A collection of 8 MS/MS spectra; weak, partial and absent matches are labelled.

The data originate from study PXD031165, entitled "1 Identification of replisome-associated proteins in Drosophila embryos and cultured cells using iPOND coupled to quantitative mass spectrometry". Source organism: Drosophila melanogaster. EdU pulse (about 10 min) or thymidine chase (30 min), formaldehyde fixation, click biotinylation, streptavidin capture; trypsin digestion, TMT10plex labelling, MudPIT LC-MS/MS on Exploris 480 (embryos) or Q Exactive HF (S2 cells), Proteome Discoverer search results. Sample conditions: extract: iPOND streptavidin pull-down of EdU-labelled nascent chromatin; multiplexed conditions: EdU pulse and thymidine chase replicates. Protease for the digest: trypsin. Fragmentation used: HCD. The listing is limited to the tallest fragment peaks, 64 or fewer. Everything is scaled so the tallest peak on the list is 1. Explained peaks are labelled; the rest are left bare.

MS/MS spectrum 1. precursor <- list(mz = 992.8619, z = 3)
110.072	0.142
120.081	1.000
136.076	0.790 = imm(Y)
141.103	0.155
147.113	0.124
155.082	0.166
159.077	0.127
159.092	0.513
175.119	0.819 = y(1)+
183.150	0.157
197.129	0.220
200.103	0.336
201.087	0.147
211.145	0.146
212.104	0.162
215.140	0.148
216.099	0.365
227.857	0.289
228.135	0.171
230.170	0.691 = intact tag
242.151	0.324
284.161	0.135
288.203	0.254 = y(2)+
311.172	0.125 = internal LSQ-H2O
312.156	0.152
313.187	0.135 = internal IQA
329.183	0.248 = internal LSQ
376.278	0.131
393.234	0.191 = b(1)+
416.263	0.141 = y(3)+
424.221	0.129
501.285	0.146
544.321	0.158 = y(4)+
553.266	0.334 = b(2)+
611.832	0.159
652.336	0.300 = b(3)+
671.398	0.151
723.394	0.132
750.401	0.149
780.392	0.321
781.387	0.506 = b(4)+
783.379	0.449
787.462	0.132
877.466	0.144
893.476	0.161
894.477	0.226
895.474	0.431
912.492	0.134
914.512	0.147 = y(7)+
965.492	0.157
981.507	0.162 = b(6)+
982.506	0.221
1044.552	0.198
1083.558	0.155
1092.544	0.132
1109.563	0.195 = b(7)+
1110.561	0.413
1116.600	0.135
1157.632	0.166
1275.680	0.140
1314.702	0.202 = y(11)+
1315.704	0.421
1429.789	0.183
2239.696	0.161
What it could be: {"[TMT6plex]-YC[Carbamidomethyl]VQ[Deamidated]LSQIQAQISALEEQLQQIR": "80%", "[TMT6plex]-YC[Carbamidomethyl]VQLSQ[Deamidated]IQAQISALEEQLQQIR": "10%"}
The peaks do not settle the modification site.
Neutral mass: 2975.564 Da

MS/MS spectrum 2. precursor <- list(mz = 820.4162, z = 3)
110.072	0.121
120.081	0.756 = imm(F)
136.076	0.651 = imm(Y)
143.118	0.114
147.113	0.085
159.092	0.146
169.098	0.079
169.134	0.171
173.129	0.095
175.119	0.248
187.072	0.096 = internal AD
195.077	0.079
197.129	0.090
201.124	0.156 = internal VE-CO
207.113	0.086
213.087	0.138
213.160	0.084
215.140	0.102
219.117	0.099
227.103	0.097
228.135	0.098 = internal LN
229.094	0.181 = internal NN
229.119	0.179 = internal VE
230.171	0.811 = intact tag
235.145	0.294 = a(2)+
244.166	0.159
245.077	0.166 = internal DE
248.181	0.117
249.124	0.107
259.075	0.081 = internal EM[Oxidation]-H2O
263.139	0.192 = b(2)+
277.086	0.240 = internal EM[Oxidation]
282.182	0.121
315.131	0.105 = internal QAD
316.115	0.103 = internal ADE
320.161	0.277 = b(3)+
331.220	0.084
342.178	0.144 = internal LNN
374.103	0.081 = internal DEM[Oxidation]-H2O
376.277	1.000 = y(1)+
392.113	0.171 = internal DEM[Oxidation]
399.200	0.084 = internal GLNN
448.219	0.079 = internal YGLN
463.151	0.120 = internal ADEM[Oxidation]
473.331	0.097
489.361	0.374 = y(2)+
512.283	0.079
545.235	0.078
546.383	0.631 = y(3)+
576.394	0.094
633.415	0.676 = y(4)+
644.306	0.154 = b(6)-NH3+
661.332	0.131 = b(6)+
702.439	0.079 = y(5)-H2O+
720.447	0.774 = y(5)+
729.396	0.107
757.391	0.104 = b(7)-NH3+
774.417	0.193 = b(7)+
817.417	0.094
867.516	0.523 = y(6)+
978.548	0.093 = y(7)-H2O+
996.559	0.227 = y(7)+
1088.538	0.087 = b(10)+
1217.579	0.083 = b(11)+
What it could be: {"VYGLNNIQADEM[Oxidation]VEFSSGLK[TMT6plex]": "99%"}
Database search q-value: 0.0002
Neutral mass: 2458.227 Da

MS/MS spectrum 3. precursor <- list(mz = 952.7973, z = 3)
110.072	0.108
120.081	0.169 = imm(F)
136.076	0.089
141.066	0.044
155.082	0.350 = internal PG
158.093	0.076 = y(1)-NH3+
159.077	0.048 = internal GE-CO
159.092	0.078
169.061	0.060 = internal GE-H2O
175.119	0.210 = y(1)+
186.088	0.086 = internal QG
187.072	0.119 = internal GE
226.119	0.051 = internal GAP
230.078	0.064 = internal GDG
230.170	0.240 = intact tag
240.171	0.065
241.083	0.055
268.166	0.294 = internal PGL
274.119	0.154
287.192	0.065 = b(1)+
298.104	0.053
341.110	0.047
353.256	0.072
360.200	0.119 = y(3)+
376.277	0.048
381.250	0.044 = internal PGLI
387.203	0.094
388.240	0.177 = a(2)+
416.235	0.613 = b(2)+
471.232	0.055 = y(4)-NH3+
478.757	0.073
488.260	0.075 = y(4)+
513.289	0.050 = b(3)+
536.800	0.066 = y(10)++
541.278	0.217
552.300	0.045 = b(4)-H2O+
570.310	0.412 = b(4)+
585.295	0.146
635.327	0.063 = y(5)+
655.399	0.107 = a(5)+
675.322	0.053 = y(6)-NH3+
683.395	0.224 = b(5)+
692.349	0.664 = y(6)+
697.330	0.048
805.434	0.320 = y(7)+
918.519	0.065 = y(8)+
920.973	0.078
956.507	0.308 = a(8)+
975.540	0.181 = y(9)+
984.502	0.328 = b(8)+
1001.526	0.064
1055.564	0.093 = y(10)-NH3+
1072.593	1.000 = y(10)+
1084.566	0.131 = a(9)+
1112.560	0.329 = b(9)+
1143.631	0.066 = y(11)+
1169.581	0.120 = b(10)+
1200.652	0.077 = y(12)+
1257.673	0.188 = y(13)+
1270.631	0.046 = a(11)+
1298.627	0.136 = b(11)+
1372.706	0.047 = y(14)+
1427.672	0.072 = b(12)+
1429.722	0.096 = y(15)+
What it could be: {"[TMT6plex]-GEPGLD[Dehydrated]GFQGEEGDGGAPGLIGFQGQR": "85%"}
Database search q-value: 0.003
Neutral mass: 2855.370 Da

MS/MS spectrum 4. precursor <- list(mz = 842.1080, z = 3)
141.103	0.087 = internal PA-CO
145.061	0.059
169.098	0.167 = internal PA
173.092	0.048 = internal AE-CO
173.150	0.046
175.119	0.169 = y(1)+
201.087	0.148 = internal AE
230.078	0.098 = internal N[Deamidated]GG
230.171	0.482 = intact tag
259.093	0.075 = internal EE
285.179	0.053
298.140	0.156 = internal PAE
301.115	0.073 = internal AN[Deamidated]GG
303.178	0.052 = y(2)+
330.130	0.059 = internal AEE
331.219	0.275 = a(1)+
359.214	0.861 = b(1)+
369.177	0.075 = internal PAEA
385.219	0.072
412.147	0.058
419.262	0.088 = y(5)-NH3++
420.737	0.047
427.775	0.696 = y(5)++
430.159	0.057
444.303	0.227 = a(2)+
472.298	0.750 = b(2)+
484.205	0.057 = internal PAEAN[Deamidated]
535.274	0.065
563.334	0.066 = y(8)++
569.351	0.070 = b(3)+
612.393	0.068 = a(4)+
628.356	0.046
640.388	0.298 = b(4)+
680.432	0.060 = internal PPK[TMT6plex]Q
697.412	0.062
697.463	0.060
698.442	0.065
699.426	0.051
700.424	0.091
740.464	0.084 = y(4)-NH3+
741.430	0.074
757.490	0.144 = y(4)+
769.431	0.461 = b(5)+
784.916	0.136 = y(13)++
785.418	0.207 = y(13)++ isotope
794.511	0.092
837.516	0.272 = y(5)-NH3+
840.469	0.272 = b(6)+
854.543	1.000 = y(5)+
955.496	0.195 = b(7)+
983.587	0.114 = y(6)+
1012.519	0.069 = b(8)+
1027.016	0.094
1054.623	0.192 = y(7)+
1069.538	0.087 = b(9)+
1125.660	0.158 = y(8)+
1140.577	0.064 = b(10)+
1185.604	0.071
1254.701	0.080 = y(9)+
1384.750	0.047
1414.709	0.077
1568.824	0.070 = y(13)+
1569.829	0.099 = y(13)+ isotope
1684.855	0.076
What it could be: {"[TMT6plex]-ELPAEAN[Deamidated]GGAEEAAEPPK[TMT6plex]QR with an M+1 precursor": "90%"}
Neutral mass: 2523.302 Da (M+1 peak)

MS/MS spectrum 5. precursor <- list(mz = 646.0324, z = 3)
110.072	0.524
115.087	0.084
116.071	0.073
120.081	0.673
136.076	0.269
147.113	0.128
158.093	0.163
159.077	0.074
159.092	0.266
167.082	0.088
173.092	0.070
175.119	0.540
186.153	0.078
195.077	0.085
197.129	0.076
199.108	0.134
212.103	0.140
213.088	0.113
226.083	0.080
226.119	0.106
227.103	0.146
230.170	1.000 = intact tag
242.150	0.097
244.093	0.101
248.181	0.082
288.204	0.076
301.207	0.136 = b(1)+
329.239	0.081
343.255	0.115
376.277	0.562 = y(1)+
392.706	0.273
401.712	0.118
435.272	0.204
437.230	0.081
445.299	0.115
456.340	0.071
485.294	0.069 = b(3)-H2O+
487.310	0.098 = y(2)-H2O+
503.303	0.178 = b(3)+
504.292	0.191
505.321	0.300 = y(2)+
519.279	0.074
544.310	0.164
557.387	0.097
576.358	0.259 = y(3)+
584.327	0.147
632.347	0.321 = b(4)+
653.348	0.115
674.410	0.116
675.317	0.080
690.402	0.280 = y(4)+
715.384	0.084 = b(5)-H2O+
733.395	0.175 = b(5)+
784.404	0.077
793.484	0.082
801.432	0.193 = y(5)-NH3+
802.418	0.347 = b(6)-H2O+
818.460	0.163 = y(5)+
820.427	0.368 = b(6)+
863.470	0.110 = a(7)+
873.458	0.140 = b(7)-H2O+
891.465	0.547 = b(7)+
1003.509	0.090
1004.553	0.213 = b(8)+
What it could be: {"[TMT6plex]-ATTETSALLQNAEK[TMT6plex] with an M+1 precursor": "99%"}
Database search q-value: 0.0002
Neutral mass: 1935.075 Da (M+1 peak)

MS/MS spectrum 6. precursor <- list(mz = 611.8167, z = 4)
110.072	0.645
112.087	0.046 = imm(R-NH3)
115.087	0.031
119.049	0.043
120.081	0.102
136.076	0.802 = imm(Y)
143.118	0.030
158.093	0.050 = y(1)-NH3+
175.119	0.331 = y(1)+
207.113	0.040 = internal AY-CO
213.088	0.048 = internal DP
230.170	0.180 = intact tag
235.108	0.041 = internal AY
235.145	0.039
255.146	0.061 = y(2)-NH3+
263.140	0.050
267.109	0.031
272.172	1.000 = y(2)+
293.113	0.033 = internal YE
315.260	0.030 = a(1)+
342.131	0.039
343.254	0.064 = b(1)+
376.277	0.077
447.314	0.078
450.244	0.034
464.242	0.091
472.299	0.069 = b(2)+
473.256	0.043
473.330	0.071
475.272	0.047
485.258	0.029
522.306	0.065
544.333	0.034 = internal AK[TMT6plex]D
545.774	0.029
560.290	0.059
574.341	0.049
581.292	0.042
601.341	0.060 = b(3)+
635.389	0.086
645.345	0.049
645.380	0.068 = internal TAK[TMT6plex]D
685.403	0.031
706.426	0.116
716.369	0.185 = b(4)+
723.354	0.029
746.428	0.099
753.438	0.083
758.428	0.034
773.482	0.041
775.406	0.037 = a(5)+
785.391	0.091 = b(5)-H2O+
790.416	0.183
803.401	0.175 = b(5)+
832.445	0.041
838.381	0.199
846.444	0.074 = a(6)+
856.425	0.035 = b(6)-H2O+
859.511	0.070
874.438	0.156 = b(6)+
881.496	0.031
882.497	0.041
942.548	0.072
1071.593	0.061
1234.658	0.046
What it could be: {"[TMT6plex]-IEEDSAYEM[Oxidation]LTTAK[TMT6plex]DPR with an M+1 precursor": "99%"}
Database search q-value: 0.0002
Neutral mass: 2443.238 Da (M+1 peak)

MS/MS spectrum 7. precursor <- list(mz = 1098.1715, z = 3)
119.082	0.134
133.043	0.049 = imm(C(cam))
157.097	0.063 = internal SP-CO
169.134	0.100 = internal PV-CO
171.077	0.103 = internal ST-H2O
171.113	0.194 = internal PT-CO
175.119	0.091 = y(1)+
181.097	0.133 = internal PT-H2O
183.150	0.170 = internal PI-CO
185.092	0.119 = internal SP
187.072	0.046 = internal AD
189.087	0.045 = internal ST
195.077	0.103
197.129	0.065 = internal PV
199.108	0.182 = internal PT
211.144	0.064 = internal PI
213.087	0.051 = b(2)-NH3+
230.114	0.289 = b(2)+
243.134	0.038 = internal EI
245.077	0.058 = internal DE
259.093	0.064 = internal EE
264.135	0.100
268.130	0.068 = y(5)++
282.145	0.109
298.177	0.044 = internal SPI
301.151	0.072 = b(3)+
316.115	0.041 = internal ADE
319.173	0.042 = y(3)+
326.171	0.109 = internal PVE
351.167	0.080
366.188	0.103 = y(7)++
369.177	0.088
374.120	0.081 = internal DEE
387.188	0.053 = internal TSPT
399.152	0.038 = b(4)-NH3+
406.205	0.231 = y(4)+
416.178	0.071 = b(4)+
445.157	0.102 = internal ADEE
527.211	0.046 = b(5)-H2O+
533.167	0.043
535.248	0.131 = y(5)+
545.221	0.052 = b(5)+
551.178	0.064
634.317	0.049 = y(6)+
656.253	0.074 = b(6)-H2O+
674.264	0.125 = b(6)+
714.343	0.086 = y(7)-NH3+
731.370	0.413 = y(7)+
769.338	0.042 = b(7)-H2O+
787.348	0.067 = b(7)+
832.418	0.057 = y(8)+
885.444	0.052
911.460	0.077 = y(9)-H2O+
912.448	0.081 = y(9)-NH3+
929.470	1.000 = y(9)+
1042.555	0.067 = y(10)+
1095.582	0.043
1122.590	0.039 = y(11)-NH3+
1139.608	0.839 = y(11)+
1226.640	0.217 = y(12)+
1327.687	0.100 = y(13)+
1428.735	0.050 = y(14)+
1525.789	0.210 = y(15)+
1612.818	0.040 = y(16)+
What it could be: {"TQADEEIC[Carbamidomethyl]STSDLETSPTTSPIPTPVESGSR": "99%"}
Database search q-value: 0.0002
Neutral mass: 3291.493 Da

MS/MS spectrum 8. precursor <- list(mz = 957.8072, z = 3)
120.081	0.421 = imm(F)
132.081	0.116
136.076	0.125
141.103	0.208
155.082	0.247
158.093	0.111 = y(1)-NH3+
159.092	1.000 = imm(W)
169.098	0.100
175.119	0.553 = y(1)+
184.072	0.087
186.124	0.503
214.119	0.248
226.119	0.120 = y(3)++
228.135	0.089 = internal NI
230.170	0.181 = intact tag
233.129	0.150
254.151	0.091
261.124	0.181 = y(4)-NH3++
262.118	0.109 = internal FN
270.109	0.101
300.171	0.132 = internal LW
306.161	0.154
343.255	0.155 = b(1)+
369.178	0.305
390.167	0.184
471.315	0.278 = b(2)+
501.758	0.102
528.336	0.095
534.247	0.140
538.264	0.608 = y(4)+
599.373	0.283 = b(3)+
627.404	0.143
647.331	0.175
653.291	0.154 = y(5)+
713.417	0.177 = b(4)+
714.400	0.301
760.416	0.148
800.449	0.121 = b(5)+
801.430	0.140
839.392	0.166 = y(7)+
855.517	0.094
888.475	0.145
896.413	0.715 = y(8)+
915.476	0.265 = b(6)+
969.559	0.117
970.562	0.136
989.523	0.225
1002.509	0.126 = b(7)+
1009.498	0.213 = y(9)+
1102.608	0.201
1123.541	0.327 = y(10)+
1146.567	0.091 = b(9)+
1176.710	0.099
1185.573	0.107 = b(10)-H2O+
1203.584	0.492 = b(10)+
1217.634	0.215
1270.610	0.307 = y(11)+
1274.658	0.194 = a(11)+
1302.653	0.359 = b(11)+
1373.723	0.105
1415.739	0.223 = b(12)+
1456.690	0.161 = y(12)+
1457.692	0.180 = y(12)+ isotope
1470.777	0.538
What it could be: {"[TMT6plex]-LQQNSN[Deamidated]SGSGVLWFNIGSVDSFER": "50%", "[TMT6plex]-LQQN[Deamidated]SNSGSGVLWFNIGSVDSFER": "45%"}
The peaks do not settle the modification site.
Neutral mass: 2870.400 Da